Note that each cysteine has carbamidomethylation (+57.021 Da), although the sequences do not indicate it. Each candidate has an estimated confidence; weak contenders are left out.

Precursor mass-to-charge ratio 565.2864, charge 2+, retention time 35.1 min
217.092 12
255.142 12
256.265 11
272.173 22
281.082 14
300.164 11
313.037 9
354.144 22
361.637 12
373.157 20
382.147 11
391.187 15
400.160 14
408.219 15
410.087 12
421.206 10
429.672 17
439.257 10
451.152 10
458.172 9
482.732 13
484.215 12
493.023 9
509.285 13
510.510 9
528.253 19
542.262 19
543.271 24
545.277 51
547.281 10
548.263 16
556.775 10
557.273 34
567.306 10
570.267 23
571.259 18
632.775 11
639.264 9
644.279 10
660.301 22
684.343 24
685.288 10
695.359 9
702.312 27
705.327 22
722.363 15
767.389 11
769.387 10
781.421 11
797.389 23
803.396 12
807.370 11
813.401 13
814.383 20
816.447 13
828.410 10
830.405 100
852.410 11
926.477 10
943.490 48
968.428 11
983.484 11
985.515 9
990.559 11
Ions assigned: 408.219 y3 +FNK; 545.277 y4 +H; 660.301 y5 +D; 830.405 y7 +GL; 943.490 y8 +L; 300.164 b2 +WL; 528.253 y4-NH3; 272.173 a2; 556.775 precursor-NH3++; 400.160 DHF internal
Interpretation: WLGLDHFNK
Assignment confidence: 99%
Alternative assignments: nothing close
PTMs: none
Chemical formula: C54H76N14O13
Calculated monoisotopic mass: 1128.5716 Da
Mass error: -11.8 ppm
Intensity explained: 29%
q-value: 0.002
Peptide ends: one end was not made by the enzyme
Residues the ladder does not order: G3-L4, F7-K9

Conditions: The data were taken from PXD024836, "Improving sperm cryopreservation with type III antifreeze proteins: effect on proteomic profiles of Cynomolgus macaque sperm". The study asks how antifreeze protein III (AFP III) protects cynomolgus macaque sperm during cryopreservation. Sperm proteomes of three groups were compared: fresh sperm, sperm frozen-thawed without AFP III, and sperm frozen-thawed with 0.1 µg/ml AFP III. Recorded for this sample: organism: Macaca fascicularis; material: sperm. The digest was prepared with trypsin. MS instrument: timsTOF Pro.